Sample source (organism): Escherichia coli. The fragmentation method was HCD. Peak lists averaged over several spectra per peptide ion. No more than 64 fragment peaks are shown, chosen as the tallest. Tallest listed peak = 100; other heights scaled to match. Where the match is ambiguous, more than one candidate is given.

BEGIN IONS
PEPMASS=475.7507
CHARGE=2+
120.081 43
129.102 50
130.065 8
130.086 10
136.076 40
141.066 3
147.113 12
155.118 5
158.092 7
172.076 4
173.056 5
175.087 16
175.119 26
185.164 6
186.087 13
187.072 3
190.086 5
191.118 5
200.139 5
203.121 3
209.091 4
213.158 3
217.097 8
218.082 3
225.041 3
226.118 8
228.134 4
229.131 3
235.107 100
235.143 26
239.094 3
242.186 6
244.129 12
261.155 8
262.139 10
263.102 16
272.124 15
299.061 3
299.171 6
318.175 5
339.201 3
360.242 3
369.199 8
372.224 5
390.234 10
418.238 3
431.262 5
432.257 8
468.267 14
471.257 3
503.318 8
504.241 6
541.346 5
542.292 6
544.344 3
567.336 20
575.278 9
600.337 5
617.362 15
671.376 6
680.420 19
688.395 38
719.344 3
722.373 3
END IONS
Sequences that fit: {"DFANLKDK": "confident, 99%"}
Theoretical neutral mass: 949.4869 Da
Cleavages seen: 7 of 7
From protein: Glutamate/aspartate import solute-binding protein (gltI, P37902)
Taxon: Escherichia coli
Order not shown by the fragments: none
Ions assigned: 235.107 -> a2 | 129.102 -> y1-H2O | 120.081 -> imm F | 688.395 -> y6 | 263.102 -> b2 | 617.362 -> y5 | 186.087 -> internal AN | 244.129 -> y2-H2O | 147.113 -> y1 | 390.234 -> y3 | 130.086 -> y1-NH3 | 262.139 -> y2 | 503.318 -> y4 | 158.092 -> internal AN-CO | 242.186 -> internal LK | 299.171 -> internal ANL | 200.139 -> internal NL-CO | 600.337 -> y5-NH3 | 372.224 -> y3-H2O | 228.134 -> internal NL | 471.257 -> internal NLKD | 418.238 -> y7^2+